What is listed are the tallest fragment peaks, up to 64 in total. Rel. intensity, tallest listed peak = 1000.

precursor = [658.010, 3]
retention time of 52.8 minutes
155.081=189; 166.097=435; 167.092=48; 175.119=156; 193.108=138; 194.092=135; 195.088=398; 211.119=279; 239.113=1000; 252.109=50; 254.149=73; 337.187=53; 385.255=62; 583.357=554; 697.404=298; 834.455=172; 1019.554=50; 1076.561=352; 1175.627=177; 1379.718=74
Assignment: HTPGVTGFVGNAHNPTPLR (confident, 99%)
Formula: C87H134N28O25; Monoisotopic mass: 1971.0075 Da; Backbone bonds with an ion: 9 of 18; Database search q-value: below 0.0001; Order not fixed by the main ion series: H1-T2, P3-T6, G7-F8, G10-A12, P15-T16, P17-L18
What each peak is: 239.113 -> b2 | 583.357 -> y5 | 1076.561 -> y10 | 697.404 -> y6 | 211.119 -> a2 | 155.081 -> int PG | 1175.627 -> y11 | 834.455 -> y7 | 175.119 -> y1 | 1379.718 -> y13 | 254.149 -> int PGV | 385.255 -> y3 | 252.109 -> int HN

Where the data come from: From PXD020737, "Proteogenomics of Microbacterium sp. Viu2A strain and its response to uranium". Species of origin: Microbacterium sp. Recorded for this sample: strain: Viu2A. Protease for the digest: trypsin. What were the spectra measured on? Q Exactive HF.